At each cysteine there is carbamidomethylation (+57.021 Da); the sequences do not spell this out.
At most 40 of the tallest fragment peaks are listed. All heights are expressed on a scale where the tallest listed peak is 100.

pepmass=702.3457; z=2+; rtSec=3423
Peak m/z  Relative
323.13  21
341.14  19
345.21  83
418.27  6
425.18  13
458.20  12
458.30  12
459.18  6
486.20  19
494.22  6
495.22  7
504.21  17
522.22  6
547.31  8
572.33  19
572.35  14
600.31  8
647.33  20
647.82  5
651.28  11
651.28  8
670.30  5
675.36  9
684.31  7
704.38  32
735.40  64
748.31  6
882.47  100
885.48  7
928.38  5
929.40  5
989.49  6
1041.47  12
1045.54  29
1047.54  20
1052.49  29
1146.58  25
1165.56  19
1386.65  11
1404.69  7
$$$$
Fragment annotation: y_3 +PTK = 345.21, y_4 +I = 458.30, y_6 +YN = 735.40, y_7 +F = 882.47, y_8 +Y = 1045.54, y_9 +T = 1146.58, b_5 = 522.22, y_10-H2O 2+ = 600.31, b_4-H2O = 341.14, b_5-H2O = 504.21, b_6-H2O = 651.28, b_8-H2O = 928.38, b_9-H2O = 1041.47, int. FYN = 425.18
Hits:
#1 EGATYFYNIPTK	99%
Mass error: -0.0 ppm
Intensity explained: 56%
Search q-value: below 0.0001
Order taken from the database: E1-A3, Y7-N8, P10-K12

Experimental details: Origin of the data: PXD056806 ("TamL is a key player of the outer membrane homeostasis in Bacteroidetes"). Species sampled: Flavobacterium johnsoniae. Conditions of this sample: medium: CYE medium. The proteins had been digested by trypsin. What were the spectra measured on? timsTOF Pro.